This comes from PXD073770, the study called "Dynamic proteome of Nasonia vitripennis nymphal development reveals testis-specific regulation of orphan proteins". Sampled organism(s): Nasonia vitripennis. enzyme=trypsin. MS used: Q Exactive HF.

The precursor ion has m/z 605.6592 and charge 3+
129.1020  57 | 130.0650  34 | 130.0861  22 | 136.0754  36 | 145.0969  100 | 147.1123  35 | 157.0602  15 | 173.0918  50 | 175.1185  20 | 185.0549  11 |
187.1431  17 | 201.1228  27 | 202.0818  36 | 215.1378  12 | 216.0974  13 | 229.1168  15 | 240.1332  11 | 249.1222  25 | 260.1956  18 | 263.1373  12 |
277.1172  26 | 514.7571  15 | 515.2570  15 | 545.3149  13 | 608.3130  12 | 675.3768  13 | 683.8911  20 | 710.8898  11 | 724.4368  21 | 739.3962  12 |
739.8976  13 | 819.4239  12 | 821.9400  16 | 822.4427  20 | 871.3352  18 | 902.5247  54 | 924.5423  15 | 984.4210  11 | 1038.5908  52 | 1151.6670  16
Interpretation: TAFENTINSLHDVLLK - 99%
Formula: C81H131N21O26 | Monoisotopic mass: 1813.9574 Da | Precursor error: -0.9 ppm | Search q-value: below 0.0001 | Taxon: Nasonia vitripennis
Marked peaks: y1-H2O 129.1020, y1-NH3 130.0861, a2 145.0969, y1 147.1123, b2 173.0918, y3(2+) 187.1431, internal-SL 201.1228, internal-NS 202.0818, internal-TI 215.1378, internal-NT 216.0974, internal-FE-CO 249.1222, y2 260.1956, internal-FE 277.1172, y12-NH3(2+) 675.3768, y12(2+) 683.8911, y6 724.4368, y13-H2O(2+) 739.3962, y13-NH3(2+) 739.8976, y14(2+) 821.9400, y14(2+) iso1 822.4427, y8 924.5423, y9 1038.5908, y10 1151.6670